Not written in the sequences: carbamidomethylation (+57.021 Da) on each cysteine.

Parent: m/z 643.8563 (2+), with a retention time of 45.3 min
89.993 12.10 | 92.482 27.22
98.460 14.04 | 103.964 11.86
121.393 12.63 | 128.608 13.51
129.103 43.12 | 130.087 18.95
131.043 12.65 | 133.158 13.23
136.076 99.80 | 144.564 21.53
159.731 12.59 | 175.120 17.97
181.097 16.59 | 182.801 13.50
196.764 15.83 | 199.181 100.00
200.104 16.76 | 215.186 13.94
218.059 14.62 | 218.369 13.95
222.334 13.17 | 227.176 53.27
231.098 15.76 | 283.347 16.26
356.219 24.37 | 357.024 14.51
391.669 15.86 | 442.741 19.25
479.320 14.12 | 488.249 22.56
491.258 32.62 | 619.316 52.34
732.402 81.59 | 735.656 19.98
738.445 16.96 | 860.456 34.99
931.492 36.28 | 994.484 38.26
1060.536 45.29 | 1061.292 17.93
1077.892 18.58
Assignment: LLEAQLQTQSR (99%)
Modifications: none
Monoisotopic mass: 1285.6990 Da
Precursor mass error: -0.8 ppm
Intensity explained: 43%
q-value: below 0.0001
Taxon: Dicentrarchus labrax
Labelled peaks:
89.993 12.10 "n/a" | 92.482 27.22 "n/a"
98.460 14.04 "n/a" | 103.964 11.86 "n/a"
121.393 12.63 "n/a" | 128.608 13.51 "n/a"
129.103 43.12 "n/a" | 130.087 18.95 "n/a"
131.043 12.65 "n/a" | 133.158 13.23 "n/a"
136.076 99.80 "n/a" | 144.564 21.53 "n/a"
159.731 12.59 "n/a" | 175.120 17.97 "y(1)+"
181.097 16.59 "n/a" | 182.801 13.50 "n/a"
196.764 15.83 "n/a" | 199.181 100.00 "a(2)+"
200.104 16.76 "internal AQ" | 215.186 13.94 "n/a"
218.059 14.62 "n/a" | 218.369 13.95 "n/a"
222.334 13.17 "n/a" | 227.176 53.27 "b(2)+"
231.098 15.76 "n/a" | 283.347 16.26 "n/a"
356.219 24.37 "b(3)+" | 357.024 14.51 "n/a"
391.669 15.86 "n/a" | 442.741 19.25 "n/a"
479.320 14.12 "n/a" | 488.249 22.56 "n/a"
491.258 32.62 "y(4)+" | 619.316 52.34 "y(5)+"
732.402 81.59 "y(6)+" | 735.656 19.98 "n/a"
738.445 16.96 "n/a" | 860.456 34.99 "y(7)+"
931.492 36.28 "y(8)+" | 994.484 38.26 "n/a"
1060.536 45.29 "y(9)+" | 1061.292 17.93 "n/a"
1077.892 18.58 "n/a"

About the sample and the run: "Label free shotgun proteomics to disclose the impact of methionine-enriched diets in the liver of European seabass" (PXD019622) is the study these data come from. Species: Dicentrarchus labrax. Sample details: material: liver; time: 85 days of feeding. Cleavage enzyme: trypsin. MS/MS acquired on Q Exactive.